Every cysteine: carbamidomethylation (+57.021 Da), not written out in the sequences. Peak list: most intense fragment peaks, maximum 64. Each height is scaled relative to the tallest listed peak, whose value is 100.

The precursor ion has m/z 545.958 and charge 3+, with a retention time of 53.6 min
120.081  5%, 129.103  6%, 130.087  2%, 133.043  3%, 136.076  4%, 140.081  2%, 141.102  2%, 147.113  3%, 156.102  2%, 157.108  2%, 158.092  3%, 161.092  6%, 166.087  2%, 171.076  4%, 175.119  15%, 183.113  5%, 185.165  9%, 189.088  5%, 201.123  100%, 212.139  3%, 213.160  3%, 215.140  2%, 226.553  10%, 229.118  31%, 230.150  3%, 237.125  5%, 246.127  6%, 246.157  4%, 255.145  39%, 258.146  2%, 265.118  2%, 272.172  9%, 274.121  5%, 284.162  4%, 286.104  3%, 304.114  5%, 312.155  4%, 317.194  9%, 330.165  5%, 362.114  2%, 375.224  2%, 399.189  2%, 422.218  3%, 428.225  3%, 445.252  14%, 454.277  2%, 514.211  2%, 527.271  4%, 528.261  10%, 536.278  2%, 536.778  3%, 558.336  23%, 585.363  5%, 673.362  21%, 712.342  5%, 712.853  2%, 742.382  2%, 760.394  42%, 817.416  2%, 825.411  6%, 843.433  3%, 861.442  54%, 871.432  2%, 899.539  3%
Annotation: 147.113 [y1 +K], 375.224 [y3 +VE], 585.363 [y5 +PI], 899.539 [y7 +WK], 213.160 [b2 +IV], 129.103 [y1-H2O], 130.087 [y1-NH3], 258.146 [y2-H2O], 185.165 [a2], 133.043 [immonium C(cam)], 136.076 [immonium Y]
Matches:
#1 IVCSNYWKPIVEK, probability 55%
Neutral mass: 1634.852 Da

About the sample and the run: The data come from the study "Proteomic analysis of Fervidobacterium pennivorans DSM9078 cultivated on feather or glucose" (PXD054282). Source species: Fervidobacterium pennivorans DSM 9078. Sample details: strain: DSM 9078; genome: CP003260. Proteolysis was carried out with trypsin. For these measurements the instrument was Orbitrap Exploris 480.